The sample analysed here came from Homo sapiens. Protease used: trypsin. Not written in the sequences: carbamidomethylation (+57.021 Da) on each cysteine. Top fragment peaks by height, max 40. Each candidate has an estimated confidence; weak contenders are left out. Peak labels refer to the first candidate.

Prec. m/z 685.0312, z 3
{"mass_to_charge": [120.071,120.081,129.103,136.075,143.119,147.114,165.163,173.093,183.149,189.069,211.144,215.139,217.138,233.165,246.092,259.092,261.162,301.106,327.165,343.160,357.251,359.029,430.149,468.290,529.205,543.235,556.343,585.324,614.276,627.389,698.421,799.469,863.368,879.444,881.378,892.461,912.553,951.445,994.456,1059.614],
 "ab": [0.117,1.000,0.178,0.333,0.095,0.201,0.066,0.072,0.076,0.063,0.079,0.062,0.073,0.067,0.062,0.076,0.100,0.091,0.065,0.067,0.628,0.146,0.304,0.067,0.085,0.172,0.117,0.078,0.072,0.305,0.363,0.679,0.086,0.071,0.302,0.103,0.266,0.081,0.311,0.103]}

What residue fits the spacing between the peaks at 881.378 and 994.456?
Gap: 113.078 | Match: leucine or isoleucine (L/I) | Residue mass: 113.084

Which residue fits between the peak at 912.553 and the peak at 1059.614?
Here the gap is 147.061, a match for phenylalanine (F) with its residue mass of 147.068.

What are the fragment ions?
y1 +K at 147.11, y3 +PL at 357.25, y5 +AQ at 556.34, y6 +A at 627.39, y7 +A at 698.42, y8 +T at 799.47, y9 +L at 912.55, y10 +F at 1059.61, b2 +MG at 189.07, b3 +G at 246.09, b10 at 881.38, b11 +L at 994.46, y1-18 at 129.10, y4-17 at 468.29, b10-18 at 863.37, TA internal at 173.09, PL-28 internal at 183.15, PL internal at 211.14, LT internal at 215.14, LF-28 internal at 233.17, LF internal at 261.16, immonium F at 120.08, immonium Y at 136.08

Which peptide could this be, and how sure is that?
- MGGSSGALYGLFLTAAAQPLK - 99%

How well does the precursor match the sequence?
The theoretical m/z is 685.0311, which gives an error of +0.2 ppm.

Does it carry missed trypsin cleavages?
No missed sites.

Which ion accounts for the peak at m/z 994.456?
Peak m/z 994.456 -> b11: the first 11 residues (MGGSSGALYGL), charge 1+.

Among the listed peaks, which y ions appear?
y1, y3, y5, y6, y7, y8, y9 and y10.